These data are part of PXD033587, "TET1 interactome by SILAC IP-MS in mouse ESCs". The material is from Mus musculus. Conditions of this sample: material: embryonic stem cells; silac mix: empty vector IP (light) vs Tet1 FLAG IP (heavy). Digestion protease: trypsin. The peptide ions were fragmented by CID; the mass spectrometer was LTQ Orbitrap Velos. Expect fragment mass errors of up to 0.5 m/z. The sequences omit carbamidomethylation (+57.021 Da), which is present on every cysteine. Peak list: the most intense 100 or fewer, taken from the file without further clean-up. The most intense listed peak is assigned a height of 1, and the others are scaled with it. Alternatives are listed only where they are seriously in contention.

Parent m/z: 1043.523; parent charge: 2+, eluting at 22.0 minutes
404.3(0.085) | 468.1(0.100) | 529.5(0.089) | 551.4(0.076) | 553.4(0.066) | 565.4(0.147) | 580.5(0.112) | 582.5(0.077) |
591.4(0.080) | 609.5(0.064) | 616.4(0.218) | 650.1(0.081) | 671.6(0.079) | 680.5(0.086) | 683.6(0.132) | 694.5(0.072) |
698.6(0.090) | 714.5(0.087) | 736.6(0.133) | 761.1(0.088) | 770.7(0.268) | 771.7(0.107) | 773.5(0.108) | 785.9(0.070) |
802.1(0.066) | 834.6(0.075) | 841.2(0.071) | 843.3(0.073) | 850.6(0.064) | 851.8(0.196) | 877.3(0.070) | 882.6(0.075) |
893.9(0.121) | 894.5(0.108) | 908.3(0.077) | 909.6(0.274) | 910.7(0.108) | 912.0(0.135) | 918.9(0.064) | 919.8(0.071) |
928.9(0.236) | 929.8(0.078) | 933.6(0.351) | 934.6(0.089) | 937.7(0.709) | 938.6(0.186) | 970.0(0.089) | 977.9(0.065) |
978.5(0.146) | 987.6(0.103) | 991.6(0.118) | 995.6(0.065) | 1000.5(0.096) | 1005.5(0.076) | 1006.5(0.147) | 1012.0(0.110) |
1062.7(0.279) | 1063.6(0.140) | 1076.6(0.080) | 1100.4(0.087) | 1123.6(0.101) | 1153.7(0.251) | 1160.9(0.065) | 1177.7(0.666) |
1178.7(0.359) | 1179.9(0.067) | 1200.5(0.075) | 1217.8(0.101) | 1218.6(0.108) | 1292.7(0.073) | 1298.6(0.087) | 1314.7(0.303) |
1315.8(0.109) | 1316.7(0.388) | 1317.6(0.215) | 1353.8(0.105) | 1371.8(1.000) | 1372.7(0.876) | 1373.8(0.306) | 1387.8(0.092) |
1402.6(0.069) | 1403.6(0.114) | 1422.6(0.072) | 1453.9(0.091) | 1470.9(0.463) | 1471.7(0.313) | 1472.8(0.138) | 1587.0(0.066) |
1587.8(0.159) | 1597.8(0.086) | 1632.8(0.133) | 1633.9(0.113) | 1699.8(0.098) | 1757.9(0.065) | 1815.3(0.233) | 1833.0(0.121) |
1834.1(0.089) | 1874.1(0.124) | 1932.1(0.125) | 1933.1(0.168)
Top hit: IVSSNDVGHDEYSTQSLVK[+8.0142] (prob. 0.99)
Modified residues: a heavy SILAC label on K19
Chemical formula: C82[13C]6H140N22[15N]2O34
Share of listed intensity explained: 60%
Species: Mus musculus
Precursor neutral mass: 2085.031 Da
What each peak is:
y5-17: 565.4
y5: 582.5
b6: 616.4
y6: 683.6
b7-17: 698.6
y7: 770.7
y7 13C: 771.7
y15^2+: 850.6
y16^2+: 893.9
b9: 909.6
b9 13C: 910.7
y8: 933.6
y8 13C: 934.6
y17^2+: 937.7
y9: 1062.7
y9 13C: 1063.6
b11: 1153.7
y10: 1177.7
y10 13C: 1178.7
b12-18: 1298.6
y11: 1314.7
y11 13C: 1315.8
b12: 1316.7
b12 13C: 1317.6
y12-18: 1353.8
y12: 1371.8
y12 13C: 1372.7
b13: 1403.6
y13-17: 1453.9
y13: 1470.9
y13 13C: 1471.7
b15: 1632.8
b15 13C: 1633.9
b17: 1833.0
b17 13C: 1834.1
y17: 1874.1
b18: 1932.1
b18 13C: 1933.1